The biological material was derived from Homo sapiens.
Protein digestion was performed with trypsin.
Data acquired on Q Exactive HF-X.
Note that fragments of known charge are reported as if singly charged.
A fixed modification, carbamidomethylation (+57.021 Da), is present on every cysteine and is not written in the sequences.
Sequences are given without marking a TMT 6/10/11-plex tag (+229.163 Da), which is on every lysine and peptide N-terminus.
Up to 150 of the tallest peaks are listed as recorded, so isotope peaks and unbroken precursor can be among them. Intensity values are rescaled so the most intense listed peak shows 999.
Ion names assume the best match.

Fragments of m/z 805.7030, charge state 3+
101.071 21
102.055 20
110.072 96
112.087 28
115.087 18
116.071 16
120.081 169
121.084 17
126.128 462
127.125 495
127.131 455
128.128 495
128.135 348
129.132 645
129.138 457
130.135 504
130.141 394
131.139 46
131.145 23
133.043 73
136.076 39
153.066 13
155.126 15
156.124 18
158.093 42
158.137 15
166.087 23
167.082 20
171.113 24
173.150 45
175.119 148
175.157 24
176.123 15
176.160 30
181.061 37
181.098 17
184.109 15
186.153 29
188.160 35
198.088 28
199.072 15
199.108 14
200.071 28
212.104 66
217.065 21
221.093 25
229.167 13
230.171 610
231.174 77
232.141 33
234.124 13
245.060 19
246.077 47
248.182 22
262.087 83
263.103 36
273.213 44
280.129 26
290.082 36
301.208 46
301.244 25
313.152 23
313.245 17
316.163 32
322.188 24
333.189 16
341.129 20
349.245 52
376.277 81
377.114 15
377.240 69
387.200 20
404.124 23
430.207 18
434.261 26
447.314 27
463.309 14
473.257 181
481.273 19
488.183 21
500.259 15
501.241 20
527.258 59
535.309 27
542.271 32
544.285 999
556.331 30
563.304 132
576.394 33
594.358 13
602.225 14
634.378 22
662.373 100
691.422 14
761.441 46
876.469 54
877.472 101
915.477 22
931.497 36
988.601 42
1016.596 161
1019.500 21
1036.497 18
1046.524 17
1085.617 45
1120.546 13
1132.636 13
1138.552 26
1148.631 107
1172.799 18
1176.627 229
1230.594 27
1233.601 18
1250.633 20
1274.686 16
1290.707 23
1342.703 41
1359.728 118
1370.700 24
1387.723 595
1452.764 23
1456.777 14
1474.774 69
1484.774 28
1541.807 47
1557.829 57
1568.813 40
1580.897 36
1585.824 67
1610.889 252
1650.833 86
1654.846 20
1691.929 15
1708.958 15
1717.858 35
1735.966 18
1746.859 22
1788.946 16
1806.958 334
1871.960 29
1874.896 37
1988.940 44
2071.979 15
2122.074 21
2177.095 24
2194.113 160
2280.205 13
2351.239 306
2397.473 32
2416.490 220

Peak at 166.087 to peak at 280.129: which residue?
A difference of 114.042 is observed; it matches asparagine (N), residue mass 114.043.

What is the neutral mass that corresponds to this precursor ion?
Take the m/z, subtract 1.00728, multiply what remains by 3, and you get 2414.087 Da.

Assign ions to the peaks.
y1 +F 166.087
y2 +N 280.129
b1 +A 301.208
b3 +GD 473.257
b5 +WK 1016.596
b6 +C 1176.627
b8 +PN 1387.723
b9 +P 1484.774
b10 +T 1585.824
b12 +CE 1874.896
b13 +N 1988.940
y2-NH3 263.103
b8-NH3 1370.700
b14-CH4SO 2071.979
a1 273.213
a5 988.601
a6 1148.631
a8 1359.728
a9 1456.777
a10 1557.829
internal-NPT 313.152
internal-CEN 404.124
internal-PTCE 488.183
internal-PTCEN 602.225
imm(E) 102.055
imm(F) 120.081
imm(C(cam)) 133.043
cleaved tag 230.171
reporter 126.128
reporter 127.125
reporter 127.131
reporter 128.128
reporter 128.135
reporter 129.132
reporter 129.138
reporter 130.135
reporter 130.141
reporter 131.139
reporter 131.145
imm(F) iso1 121.084
cleaved tag iso1 231.174

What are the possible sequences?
{"AGDWKCPNPTCENM[Oxidation]NF": "99%"}

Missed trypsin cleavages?
The missed-cleavage count is 1, with no cut after K5.

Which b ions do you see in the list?
b1, b3, b5, b6, b8, b9, b10, b12 and b13.

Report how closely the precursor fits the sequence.
m/z (calc) = 805.7026; error = +0.5 ppm.